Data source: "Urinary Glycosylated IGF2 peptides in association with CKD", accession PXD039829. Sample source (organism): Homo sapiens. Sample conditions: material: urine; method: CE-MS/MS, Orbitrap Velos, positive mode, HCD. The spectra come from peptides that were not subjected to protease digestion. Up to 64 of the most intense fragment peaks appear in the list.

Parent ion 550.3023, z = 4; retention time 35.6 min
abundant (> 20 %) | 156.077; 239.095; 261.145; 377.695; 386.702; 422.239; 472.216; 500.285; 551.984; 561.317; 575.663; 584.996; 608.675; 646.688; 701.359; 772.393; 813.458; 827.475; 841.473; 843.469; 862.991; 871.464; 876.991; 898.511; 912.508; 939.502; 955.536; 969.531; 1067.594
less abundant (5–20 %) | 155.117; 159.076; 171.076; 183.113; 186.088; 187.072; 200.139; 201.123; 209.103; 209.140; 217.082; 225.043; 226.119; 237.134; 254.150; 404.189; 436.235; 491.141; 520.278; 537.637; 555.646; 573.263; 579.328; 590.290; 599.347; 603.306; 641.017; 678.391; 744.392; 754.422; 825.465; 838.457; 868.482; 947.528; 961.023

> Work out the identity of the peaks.
b_17+++ at 585.00; b_16+++ at 561.32; b_18++ at 912.51; b_19++ at 969.53; b_17++ at 876.99; b_19+++ at 646.69; b_16++ at 841.47; b_18+++ at 608.68; b_7-H2O++ at 377.70; y_2+ at 261.15; b_9++ at 500.29; b_7++ at 386.70; b_6+ at 701.36; b_8+ at 871.46; b_7+ at 772.39; b_4+ at 472.22; a_8+ at 843.47; b_8++ at 436.24; internal TV-H2O at 183.11; b_5+ at 573.26; internal AN at 186.09; b_19-NH3++ at 961.02; internal EG-CO at 159.08; internal EG at 187.07; internal TV at 201.12; b_15+++ at 537.64; internal KA at 200.14; b_17-NH3++ at 868.48; b_12++ at 678.39; internal PGA at 226.12

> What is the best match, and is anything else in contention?
1. REGETKAVKTVRTPGAAANLE - 99%

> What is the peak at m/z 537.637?
It is b_15+++ at m/z 537.637: the first 15 residues (REGETKAVKTVRTPG), charge 3+.

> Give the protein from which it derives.
Alpha-1B-glycoprotein (A1BG, P04217), residues 436 to 456.